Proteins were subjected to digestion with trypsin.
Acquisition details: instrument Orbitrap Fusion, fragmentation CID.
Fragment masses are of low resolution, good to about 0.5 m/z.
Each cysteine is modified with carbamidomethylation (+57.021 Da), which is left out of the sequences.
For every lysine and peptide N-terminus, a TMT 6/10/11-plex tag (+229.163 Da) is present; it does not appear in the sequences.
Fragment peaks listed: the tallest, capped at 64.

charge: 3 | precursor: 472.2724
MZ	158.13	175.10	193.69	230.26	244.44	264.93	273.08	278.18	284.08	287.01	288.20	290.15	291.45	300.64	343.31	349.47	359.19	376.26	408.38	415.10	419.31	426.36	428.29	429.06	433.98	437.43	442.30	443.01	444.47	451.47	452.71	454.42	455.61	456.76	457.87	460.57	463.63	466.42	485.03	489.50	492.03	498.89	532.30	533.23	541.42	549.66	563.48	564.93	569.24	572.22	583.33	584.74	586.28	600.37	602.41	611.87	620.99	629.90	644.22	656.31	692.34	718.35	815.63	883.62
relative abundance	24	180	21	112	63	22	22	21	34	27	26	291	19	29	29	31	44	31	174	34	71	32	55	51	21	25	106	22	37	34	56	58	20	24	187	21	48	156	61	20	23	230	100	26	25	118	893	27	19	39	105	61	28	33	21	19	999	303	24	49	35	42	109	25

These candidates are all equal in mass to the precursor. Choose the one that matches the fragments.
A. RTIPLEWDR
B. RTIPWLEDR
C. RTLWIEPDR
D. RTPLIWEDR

B (RTIPWLEDR).

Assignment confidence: confident
Identified fragments: 158.13 y1-NH3, 175.10 y1, 290.15 y2, 408.38 y6(2+), 419.31 y3, 442.30 b5(2+), 466.42 precursor-H2O(3+), 498.89 b6(2+), 532.30 y4, 533.23 y4 iso1, 563.48 b7(2+), 583.33 b3-NH3, 600.37 b3, 620.99 b8(2+), 718.35 y5, 815.63 y6, 883.62 b5